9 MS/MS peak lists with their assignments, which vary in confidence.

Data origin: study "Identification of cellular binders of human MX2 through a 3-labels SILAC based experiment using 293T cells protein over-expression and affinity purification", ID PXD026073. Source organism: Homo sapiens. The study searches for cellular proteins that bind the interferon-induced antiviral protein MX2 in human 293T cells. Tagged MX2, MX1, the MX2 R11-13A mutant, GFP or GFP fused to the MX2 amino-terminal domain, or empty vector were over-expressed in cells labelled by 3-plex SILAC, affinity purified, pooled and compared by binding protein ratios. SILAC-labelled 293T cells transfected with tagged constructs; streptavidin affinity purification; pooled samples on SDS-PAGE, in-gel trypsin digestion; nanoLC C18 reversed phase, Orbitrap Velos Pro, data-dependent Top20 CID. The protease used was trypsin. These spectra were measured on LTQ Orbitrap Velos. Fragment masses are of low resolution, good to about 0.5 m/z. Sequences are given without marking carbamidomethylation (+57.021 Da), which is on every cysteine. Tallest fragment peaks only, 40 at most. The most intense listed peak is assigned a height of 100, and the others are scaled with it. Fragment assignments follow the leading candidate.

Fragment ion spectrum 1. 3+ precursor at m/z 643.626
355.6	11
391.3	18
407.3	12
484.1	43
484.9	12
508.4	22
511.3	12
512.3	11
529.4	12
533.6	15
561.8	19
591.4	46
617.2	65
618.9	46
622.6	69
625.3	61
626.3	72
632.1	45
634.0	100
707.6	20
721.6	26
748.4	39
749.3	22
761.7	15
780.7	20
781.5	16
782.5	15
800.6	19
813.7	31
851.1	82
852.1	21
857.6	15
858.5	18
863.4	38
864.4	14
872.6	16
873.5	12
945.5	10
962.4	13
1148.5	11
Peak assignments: no assignments
Possible identities: none found

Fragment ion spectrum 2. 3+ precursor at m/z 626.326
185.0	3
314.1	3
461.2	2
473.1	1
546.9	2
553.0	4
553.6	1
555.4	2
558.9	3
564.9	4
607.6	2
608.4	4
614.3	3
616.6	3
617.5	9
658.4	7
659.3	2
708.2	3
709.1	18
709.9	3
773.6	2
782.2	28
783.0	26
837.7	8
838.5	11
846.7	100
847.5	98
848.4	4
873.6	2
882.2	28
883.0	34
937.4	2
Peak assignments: 658.4 is y11++, 709.1 is y12++ +T, 782.2 is y13++ +F, 846.7 is y14++ +E, 882.2 is y15++ +A, 185.0 is b2+ +IA, 314.1 is b3+ +E, 461.2 is b4+ +F, 773.6 is y13-H2O++
Possible identities: {"IAEFTTNLTEEEEK[Label:2H(4)]SK[Label:2H(4)]": "fairly confident, 90%"}
PTMs: a SILAC label on K14 and a SILAC label on K16 | Elemental formula: C80H121[2H]8N19O32 | Monoisotopic mass: 1875.9553 Da

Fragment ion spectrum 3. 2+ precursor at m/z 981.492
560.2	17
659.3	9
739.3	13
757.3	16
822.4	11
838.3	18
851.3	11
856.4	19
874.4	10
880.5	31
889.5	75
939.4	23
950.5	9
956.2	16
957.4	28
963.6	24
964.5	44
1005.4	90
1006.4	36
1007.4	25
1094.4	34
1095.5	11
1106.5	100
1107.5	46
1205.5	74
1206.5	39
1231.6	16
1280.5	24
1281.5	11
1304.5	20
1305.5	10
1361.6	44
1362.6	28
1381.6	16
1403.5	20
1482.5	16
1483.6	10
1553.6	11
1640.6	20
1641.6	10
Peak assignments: 1005.4 is y8+, 1106.5 is y9+ +T, 1205.5 is y10+ +V, 1304.5 is y11+ +V, 1361.6 is y12+ +G, 757.3 is b8+, 856.4 is b9+ +V, 957.4 is b10+ +T, 1403.5 is b14+, 739.3 is b8-H2O+, 838.3 is b9-H2O+, 939.4 is b10-H2O+, 1006.4 is y8+ M+1, 1107.5 is y9+ M+1, 1206.5 is y10+ M+1, 1305.5 is y11+ M+1, 1362.6 is y12+ M+1
Possible identities: {"LDDGSIGVVTPYADQVFR[Label:13C(6)15N(4)]": "fairly confident, 90%"}
PTMs: a heavy SILAC label on R18 | Elemental formula: C81[13C]6H134N18[15N]4O29 | Monoisotopic mass: 1960.9770 Da

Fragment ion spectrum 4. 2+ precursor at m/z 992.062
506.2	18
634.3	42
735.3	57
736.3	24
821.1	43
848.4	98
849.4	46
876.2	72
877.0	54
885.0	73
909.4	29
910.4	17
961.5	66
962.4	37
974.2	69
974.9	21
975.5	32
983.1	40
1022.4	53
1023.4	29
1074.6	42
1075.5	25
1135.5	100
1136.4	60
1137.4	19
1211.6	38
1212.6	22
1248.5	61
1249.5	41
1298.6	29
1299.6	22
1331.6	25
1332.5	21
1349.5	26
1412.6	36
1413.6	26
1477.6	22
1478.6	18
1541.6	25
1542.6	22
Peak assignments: 506.2 is y5+, 634.3 is y7+ +GA, 735.3 is y8+ +T, 848.4 is y9+ +L, 961.5 is y10+ +I, 1074.6 is y11+ +L, 1211.6 is y12+ +H, 1298.6 is y13+ +S, 1412.6 is y14+ +N, 1541.6 is y15+ +E, 821.1 is y16++ +V, 885.0 is y17++ +Q, 909.4 is b8+, 1022.4 is b9+ +L, 1135.5 is b10+ +I, 1248.5 is b11+ +L, 1349.5 is b12+ +T, 1477.6 is b14+ +GA, 1331.6 is b12-H2O+, 983.1 is parent-H2O++, 736.3 is y8+ M+1, 849.4 is y9+ M+1, 910.4 is b8+ M+1, 962.4 is y10+ M+1, 1023.4 is b9+ M+1, 1075.5 is y11+ M+1, 1136.4 is b10+ M+1, 1212.6 is y12+ M+1, 1249.5 is b11+ M+1, 1299.6 is y13+ M+1, 1332.5 is b12-H2O+ M+1, 1413.6 is y14+ M+1, 1478.6 is b14+ M+1, 1542.6 is y15+ M+1
Possible identities: {"TIQVENSHLILTGAGALNK[Label:2H(4)]": "confident, 99%"}
PTMs: a SILAC label on K19 | Elemental formula: C86H143[2H]4N25O28 | Monoisotopic mass: 1982.1098 Da

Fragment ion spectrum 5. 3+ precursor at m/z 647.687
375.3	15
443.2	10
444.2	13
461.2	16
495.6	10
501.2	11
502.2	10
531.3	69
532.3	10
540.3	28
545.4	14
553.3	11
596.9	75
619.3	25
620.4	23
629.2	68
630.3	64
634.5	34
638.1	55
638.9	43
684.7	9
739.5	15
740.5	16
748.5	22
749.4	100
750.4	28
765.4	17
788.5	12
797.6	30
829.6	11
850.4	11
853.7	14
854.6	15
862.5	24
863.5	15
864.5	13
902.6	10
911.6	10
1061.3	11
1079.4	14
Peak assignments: 749.4 is y7+, 375.3 is y7++, 862.5 is y8+ +L, 638.1 is y13++, 797.6 is y16++ +CSA, 850.4 is b8+, 461.2 is b9++ +A, 1079.4 is b11+ +SA, 540.3 is b11++, 596.9 is b12++ +L, 531.3 is b11-H2O++, 750.4 is y7+ M+1, 863.5 is y8+ M+1
Possible identities: {"YAICSALAASALPALVMSK[Label:2H(4)]": "fairly confident, 90%"}
PTMs: a SILAC label on K19 | Elemental formula: C86H141[2H]4N21O25S2 | Monoisotopic mass: 1940.0413 Da

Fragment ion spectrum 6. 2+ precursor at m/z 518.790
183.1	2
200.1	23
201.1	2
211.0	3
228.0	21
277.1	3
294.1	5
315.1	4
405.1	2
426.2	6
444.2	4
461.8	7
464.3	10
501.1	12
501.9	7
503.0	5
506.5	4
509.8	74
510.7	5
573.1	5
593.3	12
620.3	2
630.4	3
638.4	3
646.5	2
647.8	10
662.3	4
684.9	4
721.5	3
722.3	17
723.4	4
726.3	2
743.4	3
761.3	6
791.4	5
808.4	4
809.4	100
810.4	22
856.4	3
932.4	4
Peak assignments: 294.1 is y2+ +LR[Label:13C(6)], 464.3 is y4+ +GL, 593.3 is y5+ +E, 722.3 is y6+ +E, 809.4 is y7+ +S, 461.8 is y8++ +L, 228.0 is b2+ +NL, 315.1 is b3+ +S, 444.2 is b4+ +E, 573.1 is b5+ +E, 630.4 is b6+ +G, 743.4 is b7+ +L, 856.4 is b8+ +L, 277.1 is y2-NH3+, 791.4 is y7-H2O+, 211.0 is b2-NH3+, 426.2 is b4-H2O+, 726.3 is b7-NH3+, 200.1 is a2+, 509.8 is parent-H2O++, 723.4 is y6+ M+1, 810.4 is y7+ M+1
Possible identities: {"NLSEEGLLR[Label:13C(6)]": "confident, 99%"}
PTMs: a heavy SILAC label on R9 | Elemental formula: C37[13C]6H75N13O16 | Monoisotopic mass: 1035.5656 Da

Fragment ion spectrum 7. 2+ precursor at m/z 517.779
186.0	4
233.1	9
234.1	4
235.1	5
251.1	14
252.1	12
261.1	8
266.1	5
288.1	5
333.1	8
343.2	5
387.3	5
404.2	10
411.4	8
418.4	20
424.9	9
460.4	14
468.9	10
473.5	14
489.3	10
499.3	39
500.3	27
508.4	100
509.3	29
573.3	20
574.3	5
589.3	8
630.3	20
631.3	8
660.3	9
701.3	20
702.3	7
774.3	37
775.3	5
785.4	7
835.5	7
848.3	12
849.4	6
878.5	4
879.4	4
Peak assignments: 333.1 is y3+ +VSK, 879.4 is y8+, 387.3 is y4-NH3+, 404.2 is y4+ or b3+, 508.4 is parent-H2O++
Possible identities: {"[Delta:H(2)C(2)]-ETFVQAVSK": "doubtful, 35%"}

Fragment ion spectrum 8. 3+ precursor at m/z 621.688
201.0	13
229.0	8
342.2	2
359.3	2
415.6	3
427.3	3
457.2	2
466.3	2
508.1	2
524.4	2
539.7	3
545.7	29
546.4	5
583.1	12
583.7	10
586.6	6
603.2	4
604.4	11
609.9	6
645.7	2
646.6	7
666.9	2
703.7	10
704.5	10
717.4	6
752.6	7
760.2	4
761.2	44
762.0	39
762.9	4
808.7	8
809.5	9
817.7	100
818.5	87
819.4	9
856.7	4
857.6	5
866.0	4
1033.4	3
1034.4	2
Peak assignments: 427.3 is y3+ +FEK[Label:2H(4)], 717.4 is y6+ +TGK[Label:2H(4)], 646.6 is y11++, 703.7 is y12++ +D, 761.2 is y13++ +D, 545.7 is y14+++ +L, 583.7 is y15+++ +L, 229.0 is b2+ +DL, 342.2 is b3+ +L, 457.2 is b4+ +D, 1033.4 is b9+, 752.6 is y13-H2O++, 201.0 is a2+, 817.7 is y14++ or b7+, 1034.4 is b9+ M+1
Possible identities: {"DLLDDLK[Label:2H(4)]SELTGK[Label:2H(4)]FEK[Label:2H(4)]": "confident, 99%"}
PTMs: a SILAC label on K7, a SILAC label on K13 and a SILAC label on K16 | Elemental formula: C82H123[2H]12N19O29 | Monoisotopic mass: 1862.0426 Da

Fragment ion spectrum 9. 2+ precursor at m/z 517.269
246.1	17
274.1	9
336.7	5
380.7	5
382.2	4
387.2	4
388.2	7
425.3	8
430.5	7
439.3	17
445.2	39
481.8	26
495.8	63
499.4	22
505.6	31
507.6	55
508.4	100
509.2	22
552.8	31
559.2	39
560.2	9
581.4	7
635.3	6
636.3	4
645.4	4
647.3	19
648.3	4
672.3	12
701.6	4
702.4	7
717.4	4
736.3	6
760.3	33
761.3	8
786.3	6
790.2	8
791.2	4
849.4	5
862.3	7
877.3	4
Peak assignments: no assignments
Possible identities: unassigned